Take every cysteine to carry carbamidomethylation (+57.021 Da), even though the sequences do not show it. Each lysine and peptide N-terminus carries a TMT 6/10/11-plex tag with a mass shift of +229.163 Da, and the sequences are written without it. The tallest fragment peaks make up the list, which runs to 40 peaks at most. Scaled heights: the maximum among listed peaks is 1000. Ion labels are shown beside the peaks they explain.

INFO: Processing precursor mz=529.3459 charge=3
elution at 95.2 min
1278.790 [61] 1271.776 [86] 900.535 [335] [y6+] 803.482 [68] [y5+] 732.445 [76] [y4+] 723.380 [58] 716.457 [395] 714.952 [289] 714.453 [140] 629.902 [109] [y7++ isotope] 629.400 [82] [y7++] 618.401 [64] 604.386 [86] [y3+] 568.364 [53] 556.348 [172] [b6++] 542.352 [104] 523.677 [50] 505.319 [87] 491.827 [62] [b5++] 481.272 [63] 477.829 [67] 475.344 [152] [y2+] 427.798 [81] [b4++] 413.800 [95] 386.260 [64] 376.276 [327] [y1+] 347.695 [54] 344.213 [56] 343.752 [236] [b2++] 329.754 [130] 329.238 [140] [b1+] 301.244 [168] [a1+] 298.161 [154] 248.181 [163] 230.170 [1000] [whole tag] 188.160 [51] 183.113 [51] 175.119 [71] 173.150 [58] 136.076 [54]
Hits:
1. VKPAQEVK, 0.99
Modifications: only the fixed ones
Molecular formula: C64[13C]12H131N14[15N]3O18
Mass error: -0.8 ppm
Share of listed intensity explained: 55%
Cleavages seen: 7 of 7
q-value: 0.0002
Taxon: Homo sapiens
Neutral mass: 1585.016 Da
Stretches of unproven order: none

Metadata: Sample origin: Homo sapiens. The sample: material: lung tissue; clinical group: never-smoker lung adenocarcinoma without EGFR or ALK alteration; extract: tryptic peptides, high-pH reversed-phase fraction, global proteome; fraction: 16. enzyme=trypsin. The fragmentation method was HCD, and the measurements were made on Q Exactive.